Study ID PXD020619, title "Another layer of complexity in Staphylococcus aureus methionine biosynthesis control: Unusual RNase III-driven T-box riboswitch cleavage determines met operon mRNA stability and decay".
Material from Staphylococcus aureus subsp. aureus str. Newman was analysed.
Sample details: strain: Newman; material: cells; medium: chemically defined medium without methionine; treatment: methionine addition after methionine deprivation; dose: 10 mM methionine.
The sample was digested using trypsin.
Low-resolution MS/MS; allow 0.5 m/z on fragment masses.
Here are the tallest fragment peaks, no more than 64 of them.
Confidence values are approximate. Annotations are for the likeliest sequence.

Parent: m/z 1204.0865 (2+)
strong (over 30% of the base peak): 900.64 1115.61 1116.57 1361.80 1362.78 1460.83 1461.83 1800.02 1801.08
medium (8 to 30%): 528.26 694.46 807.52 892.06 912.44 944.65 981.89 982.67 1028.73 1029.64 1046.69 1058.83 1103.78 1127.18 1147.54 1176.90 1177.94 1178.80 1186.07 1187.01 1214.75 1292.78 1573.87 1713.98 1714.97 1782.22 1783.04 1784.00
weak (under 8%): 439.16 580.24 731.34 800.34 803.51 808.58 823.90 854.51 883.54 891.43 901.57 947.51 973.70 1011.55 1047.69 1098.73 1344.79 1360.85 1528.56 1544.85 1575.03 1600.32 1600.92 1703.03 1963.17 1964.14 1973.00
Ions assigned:
580.24 a5
694.46 y6
807.52 y7
808.58 y7 isotope
900.64 y16++
944.65 y8
947.51 b8
1029.64 b9-NH3
1046.69 b9 or y18++
1058.83 y9
1098.73 y10-NH3
1103.78 y19++
1115.61 y10
1116.57 y10 isotope
1127.18 b20++
1147.54 y20++
1214.75 y11
1292.78 b11
1344.79 y12-NH3
1361.80 y12
1362.78 y12 isotope
1460.83 y13
1461.83 y13 isotope
1573.87 y14
1575.03 y14 isotope
1600.92 b14
1703.03 y15
1713.98 b15
1714.97 b15 isotope
1800.02 y16
1801.08 y16 isotope
1963.17 y17
1964.14 y17 isotope
Likeliest peptide: NSNEYPEIVFVGNHLSSTYTK(+8.01) (firm, 99%)
Mods: a heavy SILAC label on K21 | Theoretical neutral mass: 2406.1583 Da | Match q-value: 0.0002 | Protein: Glucose-6-phosphate isomerase (pgi, A6QFH3) | Precursor neutral mass: 2406.158 Da | Stretches of unproven order: N3-E4, S16-T20